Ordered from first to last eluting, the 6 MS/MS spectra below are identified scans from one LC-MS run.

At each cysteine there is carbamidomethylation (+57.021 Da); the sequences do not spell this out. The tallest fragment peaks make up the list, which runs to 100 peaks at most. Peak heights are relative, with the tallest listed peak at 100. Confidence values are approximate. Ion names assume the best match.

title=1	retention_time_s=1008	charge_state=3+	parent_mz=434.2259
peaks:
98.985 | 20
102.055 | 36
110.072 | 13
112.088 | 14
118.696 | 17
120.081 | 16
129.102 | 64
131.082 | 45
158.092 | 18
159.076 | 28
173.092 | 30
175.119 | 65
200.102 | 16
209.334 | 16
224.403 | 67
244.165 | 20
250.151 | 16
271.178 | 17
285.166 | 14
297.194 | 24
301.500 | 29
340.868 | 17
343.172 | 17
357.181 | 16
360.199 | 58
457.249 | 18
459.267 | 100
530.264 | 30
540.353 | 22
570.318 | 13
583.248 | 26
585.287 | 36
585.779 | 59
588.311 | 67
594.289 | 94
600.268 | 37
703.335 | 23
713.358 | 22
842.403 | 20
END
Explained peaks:
175.119: y1+ +R
360.199: y3+ +NA
459.267: y4+ +V
588.311: y5+ +E
703.335: y6+ +D
530.264: y9++ +REA
594.289: y10++ +Q
713.358: b6+
357.181: b6++
842.403: b7+ +E
158.092: y1-NH3+
343.172: y3-NH3+
585.287: y10-H2O++
585.779: y10-NH3++
285.166: internal QR
102.055: immonium E
112.088: immonium R-NH3
Candidates:
#1 IQREADEVNAR 99%

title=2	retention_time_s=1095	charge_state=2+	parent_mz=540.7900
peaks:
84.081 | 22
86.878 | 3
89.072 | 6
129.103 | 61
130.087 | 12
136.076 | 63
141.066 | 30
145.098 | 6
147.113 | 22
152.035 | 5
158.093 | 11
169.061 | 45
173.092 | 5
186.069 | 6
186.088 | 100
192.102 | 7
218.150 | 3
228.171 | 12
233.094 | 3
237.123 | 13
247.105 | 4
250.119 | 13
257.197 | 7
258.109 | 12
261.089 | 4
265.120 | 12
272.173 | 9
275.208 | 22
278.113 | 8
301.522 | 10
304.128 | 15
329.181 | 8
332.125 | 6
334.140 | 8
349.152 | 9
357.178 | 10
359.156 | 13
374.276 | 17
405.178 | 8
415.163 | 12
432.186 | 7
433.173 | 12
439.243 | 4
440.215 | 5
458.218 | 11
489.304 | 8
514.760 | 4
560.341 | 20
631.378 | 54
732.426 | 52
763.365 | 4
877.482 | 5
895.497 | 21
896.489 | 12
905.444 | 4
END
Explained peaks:
147.113: y1+ +K
275.208: y2+ +K
374.276: y3+ +V
489.304: y4+ +D
560.341: y5+ +A
631.378: y6+ +A
732.426: y7+ +T
895.497: y8+ +Y
186.088: b2+ +AN
349.152: b3+ +Y
129.103: y1-H2O+
130.087: y1-NH3+
257.197: y2-H2O+
877.482: y8-H2O+
439.243: y8-H2O++
169.061: b2-NH3+
332.125: b3-NH3+
432.186: b4-H2O+
433.173: b4-NH3+
158.093: a2+
145.098: internal TA-CO
173.092: internal TA
228.171: internal VK
237.123: internal YT-CO
250.119: internal NY-CO
258.109: internal AAD
265.120: internal YT
278.113: internal NY
357.178: internal AADV
359.156: internal TAAD
84.081: immonium K-NH3
136.076: immonium Y
Candidates:
#1 ANYTAADVKK 99%

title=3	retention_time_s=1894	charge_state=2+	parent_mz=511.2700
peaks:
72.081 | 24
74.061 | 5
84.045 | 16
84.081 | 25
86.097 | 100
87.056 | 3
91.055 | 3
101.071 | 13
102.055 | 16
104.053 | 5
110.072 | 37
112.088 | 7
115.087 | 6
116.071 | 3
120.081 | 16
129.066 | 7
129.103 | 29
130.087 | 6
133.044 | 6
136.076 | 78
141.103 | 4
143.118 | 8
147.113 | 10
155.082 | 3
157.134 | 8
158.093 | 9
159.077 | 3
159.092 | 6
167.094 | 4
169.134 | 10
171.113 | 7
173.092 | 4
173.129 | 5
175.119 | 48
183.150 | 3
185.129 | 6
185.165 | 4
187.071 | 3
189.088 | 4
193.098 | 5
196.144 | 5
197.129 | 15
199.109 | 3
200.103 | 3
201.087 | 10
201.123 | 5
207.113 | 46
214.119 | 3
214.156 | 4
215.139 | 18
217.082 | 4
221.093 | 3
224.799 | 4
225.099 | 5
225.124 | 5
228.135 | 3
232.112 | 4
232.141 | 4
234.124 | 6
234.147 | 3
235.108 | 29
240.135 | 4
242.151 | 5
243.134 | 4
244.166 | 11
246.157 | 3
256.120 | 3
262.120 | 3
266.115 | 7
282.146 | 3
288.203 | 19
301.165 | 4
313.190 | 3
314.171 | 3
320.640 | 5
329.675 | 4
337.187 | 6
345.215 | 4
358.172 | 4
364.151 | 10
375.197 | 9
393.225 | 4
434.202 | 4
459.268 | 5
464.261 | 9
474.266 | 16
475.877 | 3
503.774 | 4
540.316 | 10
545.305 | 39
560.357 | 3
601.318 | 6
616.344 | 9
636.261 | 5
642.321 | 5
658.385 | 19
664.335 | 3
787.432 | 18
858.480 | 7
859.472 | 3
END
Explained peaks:
175.119: y1+ +R
375.197: y3+ +AE
474.266: y4+ +V
545.305: y5+ +A
658.385: y6+ +L
787.432: y7+ +E
235.108: b2+ +YA
364.151: b3+ +E
158.093: y1-NH3+
358.172: y3-NH3+
207.113: a2+
143.118: internal AV-CO
157.134: internal LA-CO
171.113: internal AV
173.092: internal AE-CO
185.129: internal LA
201.087: internal AE
215.139: internal EL-CO
225.124: internal EL-H2O
242.151: internal AVA
243.134: internal EL
314.171: internal AEL
72.081: immonium V
84.045: immonium E-H2O
86.097: immonium L/I
102.055: immonium E
112.088: immonium R-NH3
136.076: immonium Y
Candidates:
#1 YAELAVAER 99%

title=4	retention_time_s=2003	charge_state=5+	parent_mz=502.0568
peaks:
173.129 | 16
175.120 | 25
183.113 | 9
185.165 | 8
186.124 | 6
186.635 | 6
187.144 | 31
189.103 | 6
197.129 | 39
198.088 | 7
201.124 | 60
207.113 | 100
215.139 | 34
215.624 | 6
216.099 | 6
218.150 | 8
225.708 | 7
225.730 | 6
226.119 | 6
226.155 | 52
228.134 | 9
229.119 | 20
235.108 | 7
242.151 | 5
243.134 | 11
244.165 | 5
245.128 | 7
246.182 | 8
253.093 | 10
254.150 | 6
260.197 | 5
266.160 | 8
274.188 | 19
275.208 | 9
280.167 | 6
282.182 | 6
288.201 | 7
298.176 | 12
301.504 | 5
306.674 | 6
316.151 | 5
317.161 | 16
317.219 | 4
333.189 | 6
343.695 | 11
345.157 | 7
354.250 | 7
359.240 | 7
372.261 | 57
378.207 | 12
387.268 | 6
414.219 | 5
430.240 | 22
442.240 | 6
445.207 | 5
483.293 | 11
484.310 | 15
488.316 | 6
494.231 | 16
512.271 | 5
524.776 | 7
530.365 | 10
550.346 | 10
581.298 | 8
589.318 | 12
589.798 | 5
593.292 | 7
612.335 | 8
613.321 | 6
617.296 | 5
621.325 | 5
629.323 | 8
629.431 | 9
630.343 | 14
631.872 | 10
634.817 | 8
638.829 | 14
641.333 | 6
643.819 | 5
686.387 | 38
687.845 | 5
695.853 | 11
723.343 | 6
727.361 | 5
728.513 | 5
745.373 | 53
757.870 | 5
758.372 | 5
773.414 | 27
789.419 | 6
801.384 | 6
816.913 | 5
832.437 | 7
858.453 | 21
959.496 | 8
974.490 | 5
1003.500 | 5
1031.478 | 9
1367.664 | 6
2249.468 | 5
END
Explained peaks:
275.208: y2+ +KK
372.261: y3+ +P
186.635: y3++
630.343: y5+ +EE
745.373: y6+ +D
858.453: y7+ +I
959.496: y8+ +T
1367.664: y12+
816.913: y14++ +HK
974.490: y17++ +TVD
216.099: b3+ +GAS
354.250: y3-H2O+
483.293: y4-H2O+
242.151: y4-H2O++
612.335: y5-H2O+
613.321: y5-NH3+
306.674: y5-H2O++
727.361: y6-H2O+
198.088: b3-H2O+
345.157: b4-H2O+
Candidates:
#1 GASFPVTVDHKYGSTTIDEEPKK 90%

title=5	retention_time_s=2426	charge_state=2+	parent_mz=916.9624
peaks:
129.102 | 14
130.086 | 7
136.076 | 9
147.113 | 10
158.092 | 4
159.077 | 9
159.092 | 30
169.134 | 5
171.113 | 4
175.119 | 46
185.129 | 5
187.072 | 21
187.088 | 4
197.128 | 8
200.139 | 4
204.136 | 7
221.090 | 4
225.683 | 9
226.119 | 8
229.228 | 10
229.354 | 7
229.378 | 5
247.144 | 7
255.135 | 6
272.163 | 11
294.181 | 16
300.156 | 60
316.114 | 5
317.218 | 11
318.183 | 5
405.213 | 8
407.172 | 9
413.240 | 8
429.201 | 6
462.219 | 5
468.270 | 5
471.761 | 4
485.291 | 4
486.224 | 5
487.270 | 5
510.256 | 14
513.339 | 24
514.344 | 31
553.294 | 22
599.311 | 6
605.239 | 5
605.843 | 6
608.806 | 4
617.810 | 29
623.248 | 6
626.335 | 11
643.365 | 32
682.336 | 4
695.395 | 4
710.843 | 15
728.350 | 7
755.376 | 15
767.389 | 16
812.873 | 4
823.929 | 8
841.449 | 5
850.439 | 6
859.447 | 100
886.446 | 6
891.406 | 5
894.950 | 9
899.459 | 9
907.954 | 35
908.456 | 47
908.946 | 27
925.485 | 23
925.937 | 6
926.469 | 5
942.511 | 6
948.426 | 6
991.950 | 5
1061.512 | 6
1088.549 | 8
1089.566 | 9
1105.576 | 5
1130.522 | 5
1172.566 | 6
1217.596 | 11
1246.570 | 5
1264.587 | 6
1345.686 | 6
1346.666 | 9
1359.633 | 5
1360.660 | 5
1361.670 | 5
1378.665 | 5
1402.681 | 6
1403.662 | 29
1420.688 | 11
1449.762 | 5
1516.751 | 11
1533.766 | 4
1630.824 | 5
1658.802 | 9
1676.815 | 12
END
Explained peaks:
175.119: y1+ +R
485.291: y4+ +GPR
643.365: y6+ +GT
942.511: y9+ +GIE
471.761: y9++
1105.576: y10+ +Y
553.294: y10++
617.810: y11++ +E
682.336: y12++ +E
1420.688: y13+ +G
710.843: y13++
1533.766: y14+ +L
767.389: y14++
823.929: y15++ +I
859.447: y16++ +A
187.072: b2+ +DA
300.156: b3+ +I
413.240: b4+ +L
599.311: b6+ +GE
728.350: b7+ +E
891.406: b8+ +Y
948.426: b9+ +G
1061.512: b10+ +I
1658.802: b16+
158.092: y1-NH3+
468.270: y4-NH3+
626.335: y6-NH3+
755.376: y7-NH3+
925.485: y9-NH3+
1088.549: y10-NH3+
1217.596: y11-NH3+
608.806: y11-H2O++
1402.681: y13-H2O+
1403.662: y13-NH3+
1516.751: y14-NH3+
850.439: y16-H2O++
1172.566: b11-H2O+
159.077: a2+
272.163: a3+
907.954: precursor-H2O++
908.456: precursor-NH3++
171.113: internal LG
185.129: internal AI
221.090: internal YG
316.114: internal GEE
429.201: internal LGEE
136.076: immonium Y
Candidates:
#1 DAILGEEYGIEGTGPRR 99%

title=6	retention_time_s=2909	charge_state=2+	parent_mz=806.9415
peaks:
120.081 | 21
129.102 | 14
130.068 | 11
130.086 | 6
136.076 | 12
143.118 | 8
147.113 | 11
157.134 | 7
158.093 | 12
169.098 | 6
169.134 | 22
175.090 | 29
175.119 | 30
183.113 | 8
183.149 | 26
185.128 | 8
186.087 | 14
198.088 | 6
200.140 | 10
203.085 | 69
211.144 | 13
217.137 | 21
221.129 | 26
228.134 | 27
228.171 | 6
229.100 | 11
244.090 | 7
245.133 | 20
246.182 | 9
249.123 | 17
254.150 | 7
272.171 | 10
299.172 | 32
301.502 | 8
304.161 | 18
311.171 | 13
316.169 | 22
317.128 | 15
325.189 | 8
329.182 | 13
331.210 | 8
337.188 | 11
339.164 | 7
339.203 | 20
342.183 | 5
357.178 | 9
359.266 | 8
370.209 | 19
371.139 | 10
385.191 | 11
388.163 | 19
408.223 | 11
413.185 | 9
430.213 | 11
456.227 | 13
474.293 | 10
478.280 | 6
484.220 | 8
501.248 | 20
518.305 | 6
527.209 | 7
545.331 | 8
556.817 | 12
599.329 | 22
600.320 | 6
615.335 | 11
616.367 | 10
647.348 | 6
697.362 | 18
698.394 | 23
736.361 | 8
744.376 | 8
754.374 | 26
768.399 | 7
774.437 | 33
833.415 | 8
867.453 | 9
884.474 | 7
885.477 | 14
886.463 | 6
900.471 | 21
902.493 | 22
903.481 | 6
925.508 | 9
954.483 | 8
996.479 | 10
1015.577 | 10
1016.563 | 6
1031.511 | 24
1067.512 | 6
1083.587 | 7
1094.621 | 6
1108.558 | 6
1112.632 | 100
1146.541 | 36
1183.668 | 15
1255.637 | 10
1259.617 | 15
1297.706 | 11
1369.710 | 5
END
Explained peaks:
147.113: y1+ +K
246.182: y2+ +V
359.266: y3+ +I
474.293: y4+ +D
545.331: y5+ +A
616.367: y6+ +A
774.437: y8+ +GT
902.493: y9+ +Q
1015.577: y10+ +I
1112.632: y11+ +P
556.817: y11++
1183.668: y12+ +A
1297.706: y13+ +N
203.085: b2+ +MA
316.169: b3+ +L
430.213: b4+ +N
501.248: b5+ +A
129.102: y1-H2O+
130.086: y1-NH3+
228.171: y2-H2O+
884.474: y9-H2O+
885.477: y9-NH3+
1094.621: y11-H2O+
413.185: b4-NH3+
484.220: b5-NH3+
175.090: a2+
299.172: internal ALN
339.203: internal PIQ
370.209: internal ALNA
Candidates:
#1 MALNAPIQGTAADIVK 99%
Probable second peptide in the scan: AAFEEAYADEPFVR [z=2] - y1+ 175.119, y4+ 518.305, y5+ 647.348, y7+ 833.415, y8+ 996.479, y9+ 1067.512

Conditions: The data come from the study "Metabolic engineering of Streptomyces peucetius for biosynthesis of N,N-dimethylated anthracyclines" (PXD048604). In terms of species, the sample is from Streptomyces peucetius subsp. caesius. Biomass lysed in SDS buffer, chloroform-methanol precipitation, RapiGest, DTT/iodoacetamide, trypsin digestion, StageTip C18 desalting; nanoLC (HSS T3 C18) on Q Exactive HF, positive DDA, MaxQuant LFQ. Peptides were generated by digestion with trypsin. The mass spectrometer used was Q Exactive HF, with HCD as the fragmentation method.